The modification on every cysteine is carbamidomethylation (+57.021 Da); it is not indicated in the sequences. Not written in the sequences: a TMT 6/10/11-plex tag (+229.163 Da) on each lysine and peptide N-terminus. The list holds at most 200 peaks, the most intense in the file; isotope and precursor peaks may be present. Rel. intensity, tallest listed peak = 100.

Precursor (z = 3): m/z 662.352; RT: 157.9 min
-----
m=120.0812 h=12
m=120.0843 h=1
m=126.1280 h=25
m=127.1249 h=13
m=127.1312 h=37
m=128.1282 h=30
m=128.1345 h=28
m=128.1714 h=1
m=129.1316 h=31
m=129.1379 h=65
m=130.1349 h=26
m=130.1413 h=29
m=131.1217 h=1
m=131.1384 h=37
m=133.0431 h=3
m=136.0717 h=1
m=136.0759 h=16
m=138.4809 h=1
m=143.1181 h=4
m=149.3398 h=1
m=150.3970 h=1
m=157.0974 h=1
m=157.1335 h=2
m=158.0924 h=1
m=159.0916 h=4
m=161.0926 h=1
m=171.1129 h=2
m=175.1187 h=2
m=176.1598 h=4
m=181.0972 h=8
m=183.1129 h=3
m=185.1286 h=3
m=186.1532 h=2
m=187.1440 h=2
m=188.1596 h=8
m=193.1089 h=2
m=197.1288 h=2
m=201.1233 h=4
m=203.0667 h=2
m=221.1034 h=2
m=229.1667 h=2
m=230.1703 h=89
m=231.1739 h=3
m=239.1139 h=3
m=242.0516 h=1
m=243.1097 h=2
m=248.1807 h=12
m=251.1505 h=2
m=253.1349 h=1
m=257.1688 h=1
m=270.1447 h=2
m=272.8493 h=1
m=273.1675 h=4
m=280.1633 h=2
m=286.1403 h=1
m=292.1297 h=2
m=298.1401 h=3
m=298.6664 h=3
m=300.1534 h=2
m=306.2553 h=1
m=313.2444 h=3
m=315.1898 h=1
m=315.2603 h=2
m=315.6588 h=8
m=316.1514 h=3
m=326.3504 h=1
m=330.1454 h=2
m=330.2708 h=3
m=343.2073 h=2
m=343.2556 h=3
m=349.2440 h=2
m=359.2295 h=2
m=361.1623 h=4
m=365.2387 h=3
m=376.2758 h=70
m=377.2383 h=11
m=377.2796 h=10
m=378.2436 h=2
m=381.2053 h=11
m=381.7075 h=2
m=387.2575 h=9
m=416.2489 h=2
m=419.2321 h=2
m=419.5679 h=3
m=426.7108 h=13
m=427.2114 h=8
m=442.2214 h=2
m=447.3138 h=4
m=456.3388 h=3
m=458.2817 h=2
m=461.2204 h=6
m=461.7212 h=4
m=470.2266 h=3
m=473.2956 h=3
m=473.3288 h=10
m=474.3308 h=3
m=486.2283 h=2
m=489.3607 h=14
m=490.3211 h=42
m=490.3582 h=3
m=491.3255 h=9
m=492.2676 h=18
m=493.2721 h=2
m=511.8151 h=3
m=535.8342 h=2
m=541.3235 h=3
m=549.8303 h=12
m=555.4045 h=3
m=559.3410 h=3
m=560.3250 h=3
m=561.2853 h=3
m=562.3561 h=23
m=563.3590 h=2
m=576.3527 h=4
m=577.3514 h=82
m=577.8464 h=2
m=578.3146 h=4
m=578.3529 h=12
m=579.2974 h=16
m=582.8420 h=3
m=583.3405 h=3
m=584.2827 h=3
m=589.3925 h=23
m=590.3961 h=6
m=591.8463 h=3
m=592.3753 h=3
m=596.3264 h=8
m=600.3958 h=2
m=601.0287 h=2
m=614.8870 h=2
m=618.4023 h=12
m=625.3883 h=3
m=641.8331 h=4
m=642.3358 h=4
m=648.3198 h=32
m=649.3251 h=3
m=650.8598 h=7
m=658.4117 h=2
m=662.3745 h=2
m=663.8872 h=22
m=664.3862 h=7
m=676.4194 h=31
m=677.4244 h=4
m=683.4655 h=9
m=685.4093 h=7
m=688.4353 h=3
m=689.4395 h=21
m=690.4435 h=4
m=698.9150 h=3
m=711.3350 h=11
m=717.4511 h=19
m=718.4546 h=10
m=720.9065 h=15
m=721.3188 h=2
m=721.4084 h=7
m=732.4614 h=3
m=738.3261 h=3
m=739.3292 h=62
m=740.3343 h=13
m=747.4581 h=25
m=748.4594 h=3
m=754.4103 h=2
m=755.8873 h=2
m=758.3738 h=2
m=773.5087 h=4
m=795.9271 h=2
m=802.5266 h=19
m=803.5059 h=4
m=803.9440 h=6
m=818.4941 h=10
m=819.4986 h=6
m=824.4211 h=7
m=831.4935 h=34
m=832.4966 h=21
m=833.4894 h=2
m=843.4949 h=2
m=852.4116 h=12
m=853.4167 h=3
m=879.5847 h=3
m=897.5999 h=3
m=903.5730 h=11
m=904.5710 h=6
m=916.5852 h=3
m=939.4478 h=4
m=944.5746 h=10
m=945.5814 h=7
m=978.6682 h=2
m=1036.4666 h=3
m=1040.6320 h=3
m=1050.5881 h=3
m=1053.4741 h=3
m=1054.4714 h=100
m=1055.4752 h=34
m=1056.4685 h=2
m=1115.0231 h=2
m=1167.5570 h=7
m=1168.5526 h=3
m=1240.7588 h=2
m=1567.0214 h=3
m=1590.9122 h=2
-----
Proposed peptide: FDSCLSDLAAVSNK, 0.99
Modifications: only the fixed ones
Molecular formula: C80[13C]8H143N19[15N]2O28S
Calculated mass: 1984.0341 Da
Bond coverage: 13 of 13
Protein: Conserved oligomeric Golgi complex subunit 4 (COG4, Q9H9E3)
Residues: 586-599
Precursor neutral mass: 1984.034 Da
Order taken from the database: none
Labelled peaks:
ion	m/z
F immonium	120.0812
tag reporter	126.1280
tag reporter	127.1249
tag reporter	127.1312
tag reporter	128.1282
tag reporter	128.1345
tag reporter	129.1316
tag reporter	129.1379
tag reporter	130.1349
tag reporter	130.1413
tag reporter	131.1384
C(cam) immonium	133.0431
int. AV-28	143.1181
int. LA-28	157.1335
int. AV	171.1129
int. LS-18	183.1129
int. LA	185.1286
int. LS	201.1233
int. DS	203.0667
whole tag	230.1703
whole tag isotope	231.1739
int. LSD-18	298.1401
int. DLA	300.1534
int. LSD	316.1514
a1	349.2440
y1	376.2758
b1	377.2383
y1 isotope	377.2796
b1 isotope	378.2436
y2-17	473.2956
y2	490.3211
y2 isotope	491.3255
b2	492.2676
b2 isotope	493.2721
y3-18	559.3410
y3-17	560.3250
b3-18	561.2853
y3	577.3514
y3 isotope	578.3529
b3	579.2974
y4-18	658.4117
y4	676.4194
y4 isotope	677.4244
a4	711.3350
b4-18	721.3188
b4	739.3292
b4 isotope	740.3343
y5	747.4581
y5 isotope	748.4594
y6	818.4941
y6 isotope	819.4986
a5	824.4211
b5	852.4116
b5 isotope	853.4167
b6	939.4478
b7-18	1036.4666
b7	1054.4714
b7 isotope	1055.4752
b8	1167.5570
b8 isotope	1168.5526

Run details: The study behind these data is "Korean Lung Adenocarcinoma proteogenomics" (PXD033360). Source organism: Homo sapiens. Conditions of this sample: material: lung tissue; clinical group: never-smoker lung adenocarcinoma without EGFR or ALK alteration; extract: tryptic peptides, high-pH reversed-phase fraction, global proteome; fraction: 3. The sample was digested using trypsin. MS instrument: Q Exactive | fragmentation: HCD.